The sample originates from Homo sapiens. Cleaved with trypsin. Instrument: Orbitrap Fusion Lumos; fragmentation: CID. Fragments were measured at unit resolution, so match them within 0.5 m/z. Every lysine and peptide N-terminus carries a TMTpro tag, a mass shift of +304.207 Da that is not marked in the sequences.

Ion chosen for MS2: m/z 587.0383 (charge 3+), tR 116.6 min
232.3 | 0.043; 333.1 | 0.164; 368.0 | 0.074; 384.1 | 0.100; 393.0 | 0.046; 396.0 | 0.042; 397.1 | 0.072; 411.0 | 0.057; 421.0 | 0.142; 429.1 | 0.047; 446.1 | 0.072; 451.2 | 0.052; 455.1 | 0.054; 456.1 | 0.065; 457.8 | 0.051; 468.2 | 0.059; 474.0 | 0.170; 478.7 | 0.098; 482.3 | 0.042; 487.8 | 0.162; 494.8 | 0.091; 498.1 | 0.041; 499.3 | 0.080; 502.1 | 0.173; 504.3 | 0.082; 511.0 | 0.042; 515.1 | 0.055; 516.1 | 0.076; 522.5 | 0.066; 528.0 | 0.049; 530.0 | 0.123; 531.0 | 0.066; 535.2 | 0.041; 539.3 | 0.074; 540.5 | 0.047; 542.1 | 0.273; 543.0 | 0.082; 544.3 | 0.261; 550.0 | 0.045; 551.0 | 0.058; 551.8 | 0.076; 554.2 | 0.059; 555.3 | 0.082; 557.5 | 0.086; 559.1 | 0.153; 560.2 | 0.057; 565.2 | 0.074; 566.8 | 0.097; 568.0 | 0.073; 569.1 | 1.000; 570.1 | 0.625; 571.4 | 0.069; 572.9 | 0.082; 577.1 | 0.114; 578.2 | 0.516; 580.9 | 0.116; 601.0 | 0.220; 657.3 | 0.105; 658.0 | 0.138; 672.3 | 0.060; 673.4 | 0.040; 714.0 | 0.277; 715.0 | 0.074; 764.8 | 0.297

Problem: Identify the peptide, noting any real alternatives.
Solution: SITPGTILIILTGR 0.99

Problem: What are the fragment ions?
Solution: 764.8 [b12++] | 714.0 [b11++] | 544.3 [b8++] | 601.0 [b9++] | 333.1 [y3] | 487.8 [b7++] | 657.3 [b10++] | 672.3 [y6] | 232.3 [y2]

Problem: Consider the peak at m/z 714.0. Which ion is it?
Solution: The ion at m/z 714.0 is b11++, corresponding to the first 11 residues (SITPGTILIIL), charge 2+.

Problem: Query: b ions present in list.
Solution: b7, b8, b9, b10, b11 and b12.

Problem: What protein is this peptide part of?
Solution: Large ribosomal subunit protein eL6 (RPL6, Q02878), residues 143 to 156.